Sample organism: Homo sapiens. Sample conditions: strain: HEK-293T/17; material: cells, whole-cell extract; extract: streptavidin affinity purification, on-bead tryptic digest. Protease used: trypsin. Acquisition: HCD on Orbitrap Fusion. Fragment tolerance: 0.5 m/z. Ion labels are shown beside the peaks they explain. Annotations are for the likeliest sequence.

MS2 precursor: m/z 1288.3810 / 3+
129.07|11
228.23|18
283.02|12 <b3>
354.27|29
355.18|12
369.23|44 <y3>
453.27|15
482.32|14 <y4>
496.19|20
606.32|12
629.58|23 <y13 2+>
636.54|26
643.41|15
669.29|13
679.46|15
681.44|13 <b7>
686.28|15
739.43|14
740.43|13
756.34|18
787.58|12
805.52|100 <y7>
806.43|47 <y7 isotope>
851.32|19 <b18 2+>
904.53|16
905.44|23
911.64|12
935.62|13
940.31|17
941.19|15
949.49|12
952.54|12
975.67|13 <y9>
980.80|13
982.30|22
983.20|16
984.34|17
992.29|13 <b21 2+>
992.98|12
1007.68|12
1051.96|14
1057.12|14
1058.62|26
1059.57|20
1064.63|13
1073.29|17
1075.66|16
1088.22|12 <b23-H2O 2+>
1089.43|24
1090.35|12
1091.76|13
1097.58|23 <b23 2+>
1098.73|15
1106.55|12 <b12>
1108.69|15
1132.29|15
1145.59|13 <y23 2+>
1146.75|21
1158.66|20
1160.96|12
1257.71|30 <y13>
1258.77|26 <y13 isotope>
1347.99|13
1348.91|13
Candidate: KPGILGDSPLGALQPGAQPANPLLGELPAGGGLPPELPPR selected as M+1
Match confidence: 85%
Next best: other, probability 15%
Species: Homo sapiens; Residues whose order the peaks leave open: K1-G3, I4-D7, S8-A12, L13-A17, P19-N21, P22-L23, L24-L27, P28-G31, G32-L33, P34-E36, P38-R40